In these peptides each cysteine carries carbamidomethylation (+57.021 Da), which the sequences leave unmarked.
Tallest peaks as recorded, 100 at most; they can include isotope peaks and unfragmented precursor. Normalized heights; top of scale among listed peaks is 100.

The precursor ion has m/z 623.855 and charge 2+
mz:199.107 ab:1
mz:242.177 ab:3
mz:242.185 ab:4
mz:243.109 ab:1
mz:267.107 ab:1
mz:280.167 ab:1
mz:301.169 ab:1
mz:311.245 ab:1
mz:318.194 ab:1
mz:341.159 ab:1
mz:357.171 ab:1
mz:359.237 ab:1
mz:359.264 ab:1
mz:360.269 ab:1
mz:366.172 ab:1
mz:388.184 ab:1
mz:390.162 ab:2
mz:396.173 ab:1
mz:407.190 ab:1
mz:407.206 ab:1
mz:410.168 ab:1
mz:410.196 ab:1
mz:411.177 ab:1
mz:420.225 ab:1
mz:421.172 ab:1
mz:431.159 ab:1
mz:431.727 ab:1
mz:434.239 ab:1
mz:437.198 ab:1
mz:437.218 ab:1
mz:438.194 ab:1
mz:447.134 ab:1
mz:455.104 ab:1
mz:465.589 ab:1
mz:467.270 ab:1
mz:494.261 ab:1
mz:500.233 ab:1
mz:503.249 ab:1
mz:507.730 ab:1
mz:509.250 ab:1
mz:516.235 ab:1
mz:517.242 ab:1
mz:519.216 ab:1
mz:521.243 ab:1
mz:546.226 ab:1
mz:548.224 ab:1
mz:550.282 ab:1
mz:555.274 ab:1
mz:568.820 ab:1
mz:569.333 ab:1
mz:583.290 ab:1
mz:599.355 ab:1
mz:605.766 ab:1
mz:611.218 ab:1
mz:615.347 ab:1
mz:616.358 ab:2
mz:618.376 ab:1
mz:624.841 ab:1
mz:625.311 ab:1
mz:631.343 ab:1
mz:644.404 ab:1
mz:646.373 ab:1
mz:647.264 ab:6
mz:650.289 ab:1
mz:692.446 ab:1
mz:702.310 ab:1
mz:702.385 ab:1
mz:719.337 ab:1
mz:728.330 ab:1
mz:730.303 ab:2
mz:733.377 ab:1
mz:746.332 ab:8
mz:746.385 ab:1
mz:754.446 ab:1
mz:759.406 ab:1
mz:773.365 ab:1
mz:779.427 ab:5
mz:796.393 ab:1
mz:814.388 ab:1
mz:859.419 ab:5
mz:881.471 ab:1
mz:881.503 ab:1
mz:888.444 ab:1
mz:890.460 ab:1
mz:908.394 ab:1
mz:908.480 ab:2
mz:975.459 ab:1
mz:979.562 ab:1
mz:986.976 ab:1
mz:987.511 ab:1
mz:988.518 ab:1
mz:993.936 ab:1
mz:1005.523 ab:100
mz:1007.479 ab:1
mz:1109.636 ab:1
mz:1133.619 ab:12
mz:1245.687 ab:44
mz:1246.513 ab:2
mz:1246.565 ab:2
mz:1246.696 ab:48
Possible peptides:
- LKPEYQEVIK - 0.99
Modified residues: none; Chemical formula: C58H95N13O17; Calculated mass: 1245.6969 Da; Cleavages seen: 8 of 9; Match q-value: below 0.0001; Protein match: Squalene synthase ERG9 (ERG9, P29704); Location: 136-145; Observed mass: 1245.695 Da
Assignments:
359.264  y3
616.358  y5
779.427  y6
908.480  y7
1005.523  y8
1133.619  y9
242.185  b2
631.343  b5
759.406  b6
888.444  b7
987.511  b8
494.261  b8^2+
890.460  y7-18
311.245  a3
615.347  precursor-17^2+
1246.696  precursor
421.172  int. EYQ
647.264  int. PEYQE
746.332  int. PEYQEV
988.518  b8 iso1

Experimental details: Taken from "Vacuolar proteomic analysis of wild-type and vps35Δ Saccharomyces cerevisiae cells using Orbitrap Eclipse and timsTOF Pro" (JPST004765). The specimen is from Saccharomyces cerevisiae. Vacuoles isolated from stationary-phase yeast cells; label-free LC-MS/MS acquired on Orbitrap Eclipse and timsTOF Pro for cross-validation. The sample: strain: BY4741; material: isolated vacuoles; genotype: wild type; time: stationary phase. Protein digestion was performed with trypsin.